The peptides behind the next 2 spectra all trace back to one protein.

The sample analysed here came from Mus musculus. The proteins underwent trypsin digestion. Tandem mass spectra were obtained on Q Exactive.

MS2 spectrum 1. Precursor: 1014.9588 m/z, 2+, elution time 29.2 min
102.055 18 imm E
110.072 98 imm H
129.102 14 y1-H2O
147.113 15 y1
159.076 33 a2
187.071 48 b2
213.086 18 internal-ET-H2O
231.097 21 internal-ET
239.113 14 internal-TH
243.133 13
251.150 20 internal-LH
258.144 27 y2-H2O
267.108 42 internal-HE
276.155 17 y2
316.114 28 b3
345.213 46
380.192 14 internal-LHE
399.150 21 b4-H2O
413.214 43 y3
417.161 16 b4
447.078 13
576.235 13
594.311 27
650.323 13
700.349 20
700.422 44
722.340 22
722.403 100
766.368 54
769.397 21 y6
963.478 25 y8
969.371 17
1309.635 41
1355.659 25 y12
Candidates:
1. DAETEQGPTHGHGWLHEK [0.99]

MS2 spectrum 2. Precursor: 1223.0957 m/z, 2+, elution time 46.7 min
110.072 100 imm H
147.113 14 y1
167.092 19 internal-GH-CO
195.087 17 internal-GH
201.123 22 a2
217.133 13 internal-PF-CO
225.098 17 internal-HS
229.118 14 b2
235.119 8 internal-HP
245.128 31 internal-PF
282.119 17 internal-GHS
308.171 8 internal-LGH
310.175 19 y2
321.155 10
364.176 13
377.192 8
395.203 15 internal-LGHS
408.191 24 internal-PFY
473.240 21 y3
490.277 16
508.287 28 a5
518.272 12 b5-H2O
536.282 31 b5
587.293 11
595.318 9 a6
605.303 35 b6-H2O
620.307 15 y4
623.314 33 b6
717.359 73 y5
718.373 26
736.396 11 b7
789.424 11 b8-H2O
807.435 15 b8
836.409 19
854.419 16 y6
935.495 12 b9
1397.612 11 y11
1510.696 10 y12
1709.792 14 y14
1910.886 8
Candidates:
1. EVLGHSIAQLNAENDHPFYYK [0.99]

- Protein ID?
  Kininogen-1 (Kng1, O08677).

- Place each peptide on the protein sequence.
  EVLGHSIAQLNAENDHPFYYK (279-299), DAETEQGPTHGHGWLHEK (414-431).

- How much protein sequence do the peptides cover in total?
  They account for 39 of the protein's 661 residues (6%).